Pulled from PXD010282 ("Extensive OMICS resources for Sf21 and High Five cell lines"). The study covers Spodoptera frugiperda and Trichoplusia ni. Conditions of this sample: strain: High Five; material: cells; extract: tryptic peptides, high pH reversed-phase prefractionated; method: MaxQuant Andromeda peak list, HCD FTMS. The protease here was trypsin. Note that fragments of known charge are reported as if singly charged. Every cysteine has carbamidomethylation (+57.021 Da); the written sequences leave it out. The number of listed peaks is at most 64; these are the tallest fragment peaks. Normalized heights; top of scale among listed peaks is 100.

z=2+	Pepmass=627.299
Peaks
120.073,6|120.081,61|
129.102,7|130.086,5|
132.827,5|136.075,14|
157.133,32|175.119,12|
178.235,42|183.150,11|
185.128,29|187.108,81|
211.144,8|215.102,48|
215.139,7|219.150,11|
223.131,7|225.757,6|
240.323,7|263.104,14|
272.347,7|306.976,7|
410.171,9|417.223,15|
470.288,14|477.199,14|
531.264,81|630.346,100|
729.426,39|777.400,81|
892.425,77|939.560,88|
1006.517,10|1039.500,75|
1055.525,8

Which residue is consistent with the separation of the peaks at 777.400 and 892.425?
A difference of 115.025 is observed; it matches aspartate (D), residue mass 115.027.

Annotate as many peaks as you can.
{"y1 +R": 175.119, "y4 +GQG": 417.223, "y5 +N": 531.264, "y7 +FV": 777.400, "y8 +D": 892.425, "y9 +F": 1039.500, "b2 +DV": 215.102, "b4 +FD": 477.199, "a2": 187.108, "internal FD": 263.104, "internal FDF": 410.171, "imm F": 120.081}

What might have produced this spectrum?
DVFDFVNGQGR
Confidence in the match: high, 99%
Other candidates: n/a